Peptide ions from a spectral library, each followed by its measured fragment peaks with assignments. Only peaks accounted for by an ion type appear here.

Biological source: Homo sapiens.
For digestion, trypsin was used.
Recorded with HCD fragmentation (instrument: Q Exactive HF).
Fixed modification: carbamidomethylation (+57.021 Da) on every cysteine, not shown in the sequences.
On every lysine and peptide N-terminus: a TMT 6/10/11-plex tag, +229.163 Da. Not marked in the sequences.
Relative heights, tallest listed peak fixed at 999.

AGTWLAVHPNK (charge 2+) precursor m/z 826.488
110.072[371] immonium H; 157.133[42] int. LA-CO; 185.128[34] int. LA; 230.170[859] cleaved tag; 235.119[64] int. HP; 273.212[111] a1;
301.208[120] b1; 358.229[90] b2; 376.276[276] y1; 431.281[84] a3; 459.276[244] b3; 473.292[84] y2-NH3;
490.319[151] y2; 570.346[35] y3-NH3; 587.371[999] y3; 617.360[178] a4; 627.346[65] b4-H2O; 645.356[270] b4;
706.419[89] y4-H2O; 724.430[116] y4; 730.445[95] a5; 758.440[490] b5; 801.483[62] a6; 829.477[773] b6;
894.534[71] y6; 900.547[37] a7; 928.545[313] b7; 1037.610[48] a8; 1065.603[90] b8
Assignment confidence: 99%

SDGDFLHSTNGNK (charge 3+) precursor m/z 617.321
110.072[999] immonium H; 120.081[128] immonium F; 207.088[52] int. HS-H2O; 225.098[55] int. HS; 230.170[508] cleaved tag; 251.150[20] int. LH;
317.202[26] b1; 376.276[172] y1; 432.229[84] b2; 489.251[20] b3; 490.319[65] y2; 501.247[25] b7++;
535.759[20] b8-H2O++; 547.340[109] y3; 604.278[709] b4; 644.355[27] y4-NH3; 661.383[83] y4; 723.351[102] a5;
744.420[16] y5-H2O; 751.346[456] b5; 762.431[86] y5; 832.437[22] y6-NH3; 836.435[131] a6; 849.463[140] y6;
864.430[299] b6; 968.510[15] y7-H2O
Assignment confidence: 99%

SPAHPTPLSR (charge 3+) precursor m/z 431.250
110.072[999] immonium H; 112.087[72] immonium R-NH3; 158.092[157] y1-NH3; 171.113[183] int. PT-CO; 175.119[278] y1; 181.097[54] int. PT-H2O;
183.149[96] int. PL-CO; 199.108[57] int. PT; 201.123[25] int. LS; 211.144[61] int. PL; 230.170[295] cleaved tag; 236.648[66] y4++;
245.125[61] y2-NH3; 262.151[55] y2; 289.207[56] a1; 298.176[30] int. PLS; 311.679[30] b4++; 317.202[235] b1;
358.208[26] y3-NH3; 375.235[59] y3; 414.255[41] b2; 454.277[25] y4-H2O; 455.261[88] y4-NH3; 457.297[320] a3;
472.288[431] y4; 485.292[629] b3; 573.336[72] y5; 594.357[116] a4; 622.351[79] b4; 652.378[61] y6-H2O;
670.388[223] y6
Assignment confidence: 99%

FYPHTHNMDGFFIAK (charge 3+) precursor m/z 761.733
110.072[999] immonium H; 120.081[230] immonium F; 136.076[101] immonium Y; 207.124[47] int. PH-CO; 211.119[57] int. HT-CO; 221.103[49] int. HT-H2O;
230.170[770] cleaved tag; 235.119[125] int. PH; 239.114[142] int. HT; 252.109[147] int. HN; 320.124[56] int. DGF; 349.244[142] a1;
353.157[51] int. THN; 376.276[464] y1; 377.239[438] b1; 387.711[66] b4++; 429.229[91] b5-H2O++; 438.235[52] b5++;
447.313[485] y2; 512.307[164] a2; 540.302[787] b2; 554.780[36] b7-H2O++; 560.397[218] y3; 563.786[109] b7++;
637.355[100] b3; 686.819[46] b9++; 707.465[185] y4; 715.331[36] b10++; 715.833[45] b10++ 13C; 746.419[161] a4;
774.414[283] b4; 847.466[80] a5; 854.533[41] y5; 857.451[93] b5-H2O; 875.462[94] b5; 911.555[126] y6;
1026.583[63] y7
Assignment confidence: 99%

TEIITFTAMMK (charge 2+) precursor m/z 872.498
120.081[152] immonium F; 230.170[999] cleaved tag; 303.223[46] a1; 331.217[70] b1; 376.276[331] y1; 432.266[60] a2;
460.260[310] b2; 507.316[68] y2; 545.350[70] a3; 573.345[183] b3; 638.357[54] y3; 686.429[113] b4;
709.393[39] y4; 769.467[48] b5-H2O; 787.475[66] b5; 810.440[45] y5; 957.510[44] y6; 1058.556[43] y7
Assignment confidence: 99%

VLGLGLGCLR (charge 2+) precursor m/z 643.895
112.087[51] immonium R-NH3; 133.043[73] immonium C(cam); 158.093[121] y1-NH3; 175.119[328] y1; 228.134[44] int. GLG; 230.170[999] cleaved tag;
271.177[71] y2-NH3; 288.203[39] y2; 301.243[199] a1; 329.238[215] b1; 331.143[43] int. LGC; 341.219[34] int. LGLG;
431.207[36] y3-NH3; 442.323[82] b2; 488.228[47] y4-NH3; 499.344[139] b3; 584.434[47] a4; 612.429[88] b4;
658.334[42] y6-NH3; 669.450[230] b5; 675.360[58] y6; 782.534[64] b6; 839.556[85] b7; 845.467[137] y8;
958.551[191] y9
Assignment confidence: 99%